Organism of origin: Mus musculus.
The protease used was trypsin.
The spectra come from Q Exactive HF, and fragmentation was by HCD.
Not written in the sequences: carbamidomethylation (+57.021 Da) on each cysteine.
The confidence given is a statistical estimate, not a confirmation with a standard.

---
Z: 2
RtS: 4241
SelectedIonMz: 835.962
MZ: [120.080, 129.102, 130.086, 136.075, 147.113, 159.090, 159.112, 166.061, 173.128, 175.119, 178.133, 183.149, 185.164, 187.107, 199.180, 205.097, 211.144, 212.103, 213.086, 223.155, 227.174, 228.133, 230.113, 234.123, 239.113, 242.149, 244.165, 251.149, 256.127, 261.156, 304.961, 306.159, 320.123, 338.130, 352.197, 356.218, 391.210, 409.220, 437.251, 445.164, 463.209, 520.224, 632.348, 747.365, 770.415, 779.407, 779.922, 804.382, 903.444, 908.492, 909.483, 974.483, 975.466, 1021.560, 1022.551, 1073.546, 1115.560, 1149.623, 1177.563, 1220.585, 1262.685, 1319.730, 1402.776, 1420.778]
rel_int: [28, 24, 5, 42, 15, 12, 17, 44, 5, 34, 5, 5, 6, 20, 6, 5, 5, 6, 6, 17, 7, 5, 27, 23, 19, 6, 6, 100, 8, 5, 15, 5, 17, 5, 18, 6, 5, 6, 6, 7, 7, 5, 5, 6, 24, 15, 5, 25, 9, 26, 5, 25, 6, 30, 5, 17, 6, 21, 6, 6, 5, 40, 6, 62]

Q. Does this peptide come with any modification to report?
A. The answer is no.

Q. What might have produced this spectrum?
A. IHTGLQLSAALEYVR, probability 99%

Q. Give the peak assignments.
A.
251.149: b2
1420.778: y13
136.075: imm. Y
1319.730: y12
175.119: y1
1021.560: y9
230.113: int SAA
908.492: y8
770.415: y14-18^2+
1149.623: y10
239.113: int HT
352.197: b3
223.155: a2
212.103: int SAA-18
1402.776: y13-18
409.220: b4
437.251: y3
242.149: int LQ
632.348: b6-18
391.210: b4-18
Likely co-fragmented peptide: SSYLFVAVGQVGGACR, charge 2, m/z 835.92; its peaks: y4 463.209, y8 804.382, y9 903.444, y10 974.483, y11 1073.546